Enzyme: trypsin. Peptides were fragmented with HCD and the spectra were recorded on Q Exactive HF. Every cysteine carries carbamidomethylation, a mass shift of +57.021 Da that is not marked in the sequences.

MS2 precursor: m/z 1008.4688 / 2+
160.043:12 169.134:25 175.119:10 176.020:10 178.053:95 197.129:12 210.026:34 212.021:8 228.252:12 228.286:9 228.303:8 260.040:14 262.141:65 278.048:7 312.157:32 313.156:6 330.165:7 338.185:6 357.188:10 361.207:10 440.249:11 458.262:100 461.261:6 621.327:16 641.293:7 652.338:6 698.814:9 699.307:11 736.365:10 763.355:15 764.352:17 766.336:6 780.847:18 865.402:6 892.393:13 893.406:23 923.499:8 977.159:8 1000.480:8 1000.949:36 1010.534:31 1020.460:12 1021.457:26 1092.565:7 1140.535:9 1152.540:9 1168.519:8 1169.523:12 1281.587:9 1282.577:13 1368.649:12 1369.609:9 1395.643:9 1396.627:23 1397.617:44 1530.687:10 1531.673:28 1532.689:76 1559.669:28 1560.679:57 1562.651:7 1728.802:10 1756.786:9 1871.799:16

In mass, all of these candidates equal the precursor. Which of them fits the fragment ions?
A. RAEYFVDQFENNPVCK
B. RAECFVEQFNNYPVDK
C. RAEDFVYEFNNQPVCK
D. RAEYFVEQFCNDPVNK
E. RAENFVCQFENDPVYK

Candidate B, RAECFVEQFNNYPVDK. b and y ions matched in the spectrum: 1 for A, 10 for B, 1 for C, 2 for D and 5 for E.

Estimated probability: 0.99
Peak labels: 262.141 (y2), 312.157 (int. PVD), 357.188 (b3), 361.207 (y3), 440.249 (y4-H2O), 458.262 (y4), 621.327 (y5), 641.293 (b10++), 763.355 (b6), 892.393 (b7), 1020.460 (b8), 1281.587 (b10)